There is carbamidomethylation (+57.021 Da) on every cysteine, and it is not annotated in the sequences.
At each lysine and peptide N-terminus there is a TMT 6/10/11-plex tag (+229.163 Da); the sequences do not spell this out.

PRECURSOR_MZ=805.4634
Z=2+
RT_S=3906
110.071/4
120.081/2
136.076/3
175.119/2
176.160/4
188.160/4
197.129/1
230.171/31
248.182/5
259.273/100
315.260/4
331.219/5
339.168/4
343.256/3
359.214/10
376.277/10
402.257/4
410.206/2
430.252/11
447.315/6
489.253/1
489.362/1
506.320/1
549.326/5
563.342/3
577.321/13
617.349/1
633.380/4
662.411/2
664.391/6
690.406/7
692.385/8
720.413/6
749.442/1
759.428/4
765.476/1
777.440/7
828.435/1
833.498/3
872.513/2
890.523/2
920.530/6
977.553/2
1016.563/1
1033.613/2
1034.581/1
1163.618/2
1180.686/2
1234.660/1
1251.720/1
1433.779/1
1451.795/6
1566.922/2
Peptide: EAFLSLSGEAK (almost certain, 99%)
Molecular formula: C67[13C]8H122N14[15N]2O22; Monoisotopic mass: 1608.9129 Da; Matched intensity: 48%; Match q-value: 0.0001; Organism: Bacillus subtilis; Observed mass: 1608.912 Da
Fragment assignments: {"376.277": "y1", "447.315": "y2", "633.380": "y4", "720.413": "y5", "833.498": "y6", "920.530": "y7", "1033.613": "y8", "1180.686": "y9", "1251.720": "y10", "359.214": "b1", "430.252": "b2", "577.321": "b3", "690.406": "b4", "777.440": "b5", "890.523": "b6", "977.553": "b7", "1034.581": "b8", "1163.618": "b9", "1234.660": "b10", "759.428": "b5-H2O", "872.513": "b6-H2O", "1016.563": "b8-H2O", "331.219": "a1", "402.257": "a2", "549.326": "a3", "662.411": "a4", "749.442": "a5", "120.081": "F immonium", "230.171": "whole tag"}

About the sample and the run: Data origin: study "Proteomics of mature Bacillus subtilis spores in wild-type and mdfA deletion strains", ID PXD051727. Sample from Bacillus subtilis PY79. Conditions of this sample: strain: PY79; material: mature spores; extract: high pH reversed-phase peptide fraction; fraction: 4. Proteins were subjected to digestion with trypsin. MS used: Orbitrap Fusion.